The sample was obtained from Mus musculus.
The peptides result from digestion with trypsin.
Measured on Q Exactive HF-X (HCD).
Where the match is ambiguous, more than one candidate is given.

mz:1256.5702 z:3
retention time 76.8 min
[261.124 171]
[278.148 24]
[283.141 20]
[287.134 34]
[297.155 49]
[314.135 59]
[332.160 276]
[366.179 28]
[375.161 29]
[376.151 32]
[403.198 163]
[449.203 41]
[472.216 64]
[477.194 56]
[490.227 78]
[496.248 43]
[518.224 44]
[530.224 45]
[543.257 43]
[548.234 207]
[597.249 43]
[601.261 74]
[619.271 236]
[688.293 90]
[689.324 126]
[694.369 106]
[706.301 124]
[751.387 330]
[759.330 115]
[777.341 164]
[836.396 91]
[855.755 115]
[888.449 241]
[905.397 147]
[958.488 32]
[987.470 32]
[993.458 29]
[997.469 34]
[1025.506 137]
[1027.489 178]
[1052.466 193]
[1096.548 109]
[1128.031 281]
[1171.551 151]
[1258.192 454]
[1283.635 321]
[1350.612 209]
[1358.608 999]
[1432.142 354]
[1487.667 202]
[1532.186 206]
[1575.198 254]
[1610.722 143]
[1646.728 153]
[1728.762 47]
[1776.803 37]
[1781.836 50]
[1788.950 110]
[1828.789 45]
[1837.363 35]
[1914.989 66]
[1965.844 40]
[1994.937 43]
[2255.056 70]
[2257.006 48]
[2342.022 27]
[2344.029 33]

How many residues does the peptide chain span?
The peptide has 35 residues.

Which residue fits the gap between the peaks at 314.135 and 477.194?
Between the peaks lies a gap of 163.059, matching tyrosine (Y), for which the residue mass is 163.063.

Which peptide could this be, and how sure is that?
- TDPYAASAQFPNYSPMNMNMGVNVAAHHGPGAFFR (99%)

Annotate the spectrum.
261.12 -> int. PY; 283.14 -> int. GPGA; 287.13 -> int. SAQ; 314.14 -> b3; 332.16 -> int. PYA; 366.18 -> int. AFF; 376.15 -> int. DPY; 403.20 -> int. PYAA; 449.20 -> a4; 477.19 -> b4; 490.23 -> int. PYAAS; 530.22 -> b5-H2O; 548.23 -> b5; 601.26 -> b6-H2O; 619.27 -> b6; 688.29 -> b7-H2O; 694.37 -> y6; 706.30 -> b7; 751.39 -> y7; 759.33 -> b8-H2O; 777.34 -> b8; 888.45 -> y8; 905.40 -> b9; 1025.51 -> y9; 1052.47 -> b10; 1096.55 -> y10; 1128.03 -> y21++; 1171.55 -> y22++; 1358.61 -> y25++; 1432.14 -> y26++; 1487.67 -> y27-NH3++; 1575.20 -> y29++; 1610.72 -> b15; 1781.84 -> y17; 2255.06 -> y21

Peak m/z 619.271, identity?
m/z: 619.271 | Ion: b6 | Description: the first 6 residues (TDPYAA), charge 1+